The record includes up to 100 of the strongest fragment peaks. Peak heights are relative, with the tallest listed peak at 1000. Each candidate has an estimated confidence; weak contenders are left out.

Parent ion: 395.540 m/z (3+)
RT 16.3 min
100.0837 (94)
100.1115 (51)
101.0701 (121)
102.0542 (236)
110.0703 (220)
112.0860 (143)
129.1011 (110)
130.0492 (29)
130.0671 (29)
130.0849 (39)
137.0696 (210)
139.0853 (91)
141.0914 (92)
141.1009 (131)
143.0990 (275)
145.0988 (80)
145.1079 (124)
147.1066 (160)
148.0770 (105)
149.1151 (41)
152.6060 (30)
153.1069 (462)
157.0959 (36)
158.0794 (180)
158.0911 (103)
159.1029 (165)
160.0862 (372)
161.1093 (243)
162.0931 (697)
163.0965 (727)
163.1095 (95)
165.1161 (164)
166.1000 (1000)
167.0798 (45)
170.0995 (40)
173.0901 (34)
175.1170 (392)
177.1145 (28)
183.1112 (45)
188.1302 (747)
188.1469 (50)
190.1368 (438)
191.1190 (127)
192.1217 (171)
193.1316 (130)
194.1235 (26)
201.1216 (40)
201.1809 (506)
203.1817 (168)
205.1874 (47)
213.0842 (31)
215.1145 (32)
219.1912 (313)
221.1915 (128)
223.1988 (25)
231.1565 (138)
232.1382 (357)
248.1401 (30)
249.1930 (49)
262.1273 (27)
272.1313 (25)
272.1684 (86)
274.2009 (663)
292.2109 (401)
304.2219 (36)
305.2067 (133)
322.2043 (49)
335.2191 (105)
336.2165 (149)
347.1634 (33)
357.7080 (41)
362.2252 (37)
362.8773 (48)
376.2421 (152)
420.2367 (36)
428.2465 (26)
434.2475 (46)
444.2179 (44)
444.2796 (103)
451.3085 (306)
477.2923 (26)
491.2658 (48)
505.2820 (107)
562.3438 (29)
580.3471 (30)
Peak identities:
ion	m/z
y1 +R	175.1170
y2 +G	232.1382
y3 +D	347.1634
y4 +P	444.2179
b1^2 +[+304.2054]-R	231.1565
y1-NH3	158.0911
y2-NH3	215.1145
b5-H3PO4^2	428.2465
p-H3PO4^3	362.8773
R-NH3 immonium	112.0860
intact tag	305.2067
Shortlist:
1) [+304.2054]-RLS[+79.9663]PDGR: probable
PTMs: an iTRAQ 8-plex tag on the N-terminus and phosphorylation on S3; Formula: C39[13C]7H82N16[15N]O17P; Calculated monoisotopic mass: 1183.6017 Da; Bond coverage: 5 of 6; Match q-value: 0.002; Source protein: RING-type E3 ubiquitin transferase (BG:DS01068.11, Q9VJT3); Residues: 181-187; Organism: Drosophila melanogaster; Neutral mass: 1183.598 Da; Order not shown by the fragments: L2-S3

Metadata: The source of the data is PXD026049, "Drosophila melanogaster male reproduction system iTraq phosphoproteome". Sample organism: Drosophila melanogaster. The sample: material: male reproductive system (testis, accessory gland, ejaculatory duct, ejaculatory bulb); extract: TiO2 phosphopeptide enrichment; mixed conditions: Wolbachia wMel-infected and uninfected males, 3 replicates each. The digest was prepared with trypsin. Acquisition details: instrument Q Exactive HF, fragmentation HCD.